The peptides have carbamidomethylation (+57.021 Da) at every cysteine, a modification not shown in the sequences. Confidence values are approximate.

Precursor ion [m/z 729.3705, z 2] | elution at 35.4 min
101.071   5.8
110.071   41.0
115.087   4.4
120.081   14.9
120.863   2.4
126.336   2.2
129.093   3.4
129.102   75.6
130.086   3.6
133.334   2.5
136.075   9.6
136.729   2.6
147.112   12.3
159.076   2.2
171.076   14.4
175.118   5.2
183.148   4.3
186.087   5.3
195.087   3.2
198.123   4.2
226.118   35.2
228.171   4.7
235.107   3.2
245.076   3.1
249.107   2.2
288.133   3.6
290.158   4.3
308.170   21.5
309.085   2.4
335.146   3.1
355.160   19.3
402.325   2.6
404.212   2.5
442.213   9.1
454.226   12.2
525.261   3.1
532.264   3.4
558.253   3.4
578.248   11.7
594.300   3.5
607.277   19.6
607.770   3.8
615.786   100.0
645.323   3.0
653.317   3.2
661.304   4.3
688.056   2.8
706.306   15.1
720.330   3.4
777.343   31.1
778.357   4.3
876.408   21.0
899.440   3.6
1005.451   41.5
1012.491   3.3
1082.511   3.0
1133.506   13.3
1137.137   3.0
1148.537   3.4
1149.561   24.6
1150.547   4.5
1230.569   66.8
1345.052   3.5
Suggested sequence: KVPQEVAQGWCR
Reliability: high
Chemical formula: C63H100N20O18S; Precursor error: +1.3 ppm; Share of listed intensity explained: 56%; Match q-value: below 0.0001; Protein match: Ras-related protein Rab-7b (RAB7B, Q96AH8); Residues: 132-143; Organism: Homo sapiens; Observed mass: 1456.726 Da; Order taken from the database: K1-V2, G9-W10
Matched peaks:
immonium Q: 101.071
y1: 175.118
internal QG: 186.087
internal PQ-CO: 198.123
internal PQ: 226.118
b2: 228.171
y2: 335.146
internal PQE: 355.160
internal VPQE: 454.226
internal PQEVA: 525.261
y9-H2O²⁺: 558.253
y4: 578.248
y10-NH3²⁺: 607.277
y10²⁺: 615.786
y5: 706.306
y6: 777.343
y7: 876.408
y8: 1005.451
y9: 1133.506
y10: 1230.569

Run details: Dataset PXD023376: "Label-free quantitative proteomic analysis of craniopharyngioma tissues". Taxonomy: Homo sapiens. Recorded for this sample: material: tumor tissue; clinical group: papillary craniopharyngioma. The proteins were cleaved with trypsin. Data were collected with HCD fragmentation on Q Exactive Plus.